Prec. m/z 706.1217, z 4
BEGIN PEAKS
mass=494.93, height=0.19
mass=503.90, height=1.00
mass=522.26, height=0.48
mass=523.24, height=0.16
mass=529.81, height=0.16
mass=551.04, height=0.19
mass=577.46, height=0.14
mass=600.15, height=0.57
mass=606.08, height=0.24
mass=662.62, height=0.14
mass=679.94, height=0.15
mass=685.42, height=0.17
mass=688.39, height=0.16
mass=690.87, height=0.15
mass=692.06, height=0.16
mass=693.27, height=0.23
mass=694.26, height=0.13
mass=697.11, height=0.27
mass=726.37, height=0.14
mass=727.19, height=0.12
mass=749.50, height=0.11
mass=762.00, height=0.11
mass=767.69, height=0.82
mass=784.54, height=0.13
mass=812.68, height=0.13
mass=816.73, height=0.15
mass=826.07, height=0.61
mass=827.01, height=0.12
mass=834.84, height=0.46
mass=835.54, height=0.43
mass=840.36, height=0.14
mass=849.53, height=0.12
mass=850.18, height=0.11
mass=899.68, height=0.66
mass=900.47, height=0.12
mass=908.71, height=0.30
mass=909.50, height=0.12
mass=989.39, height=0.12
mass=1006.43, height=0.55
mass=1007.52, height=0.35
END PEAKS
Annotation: 522.26 y(4), 1006.43 y(9), 503.90 y(9)^2, 577.46 y(10)^2, 685.42 y(12)^2, 749.50 y(13)^2, 726.37 b(7), 784.54 b(14)^2, 834.84 b(15)^2, 908.71 b(16)^2, 826.07 b(15)-H2O^2, 899.68 b(16)-H2O^2, 523.24 y(4)+i, 1007.52 y(9)+i
First choice: VAELEAIVEKEIQDTFPSSNVFVTR - fairly high
PTMs: none; Formula: C126H201N31O42; Calculated monoisotopic mass: 2820.4545 Da; Precursor error: +1.1 ppm; Intensity explained: 50%; Cleavages seen: 7 of 24; Stretches of unproven order: V1-I7, V8-I12, P17-V21, F22-R25

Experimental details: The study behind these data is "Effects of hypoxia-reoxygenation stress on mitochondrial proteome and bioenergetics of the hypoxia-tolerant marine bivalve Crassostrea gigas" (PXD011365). The sample was obtained from Magallana gigas. Conditions of this sample: material: gill mitochondria; extract: phosphoprotein-enriched mitochondrial proteins. Protease: trypsin. Fragment m/z values are accurate only to about 0.5.